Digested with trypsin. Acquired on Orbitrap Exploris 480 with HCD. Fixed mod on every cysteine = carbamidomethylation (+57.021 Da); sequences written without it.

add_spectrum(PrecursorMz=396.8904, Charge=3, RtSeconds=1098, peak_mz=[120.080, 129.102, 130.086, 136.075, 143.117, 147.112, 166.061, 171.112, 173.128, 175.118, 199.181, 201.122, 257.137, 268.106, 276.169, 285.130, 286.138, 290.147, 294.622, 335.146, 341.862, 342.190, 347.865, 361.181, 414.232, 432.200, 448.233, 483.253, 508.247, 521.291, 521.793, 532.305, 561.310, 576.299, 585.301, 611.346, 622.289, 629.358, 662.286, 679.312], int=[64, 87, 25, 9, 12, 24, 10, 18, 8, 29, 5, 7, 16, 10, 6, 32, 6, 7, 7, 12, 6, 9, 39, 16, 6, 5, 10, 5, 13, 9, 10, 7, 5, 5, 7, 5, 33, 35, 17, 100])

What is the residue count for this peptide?
It has 10 residues.

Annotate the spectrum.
{"120.080": "immonium F", "129.102": "y1-H2O", "130.086": "y1-NH3", "147.112": "y1", "257.137": "a2", "285.130": "b2", "347.865": "y9(3+)", "414.232": "y4-NH3", "432.200": "b3", "483.253": "internal-PTQGV", "521.291": "y9(2+)", "521.793": "y9(2+)+i", "532.305": "y5", "611.346": "y6-H2O", "629.358": "y6"}

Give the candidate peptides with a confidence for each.
FHFKPTQGVK (almost certain, 99%)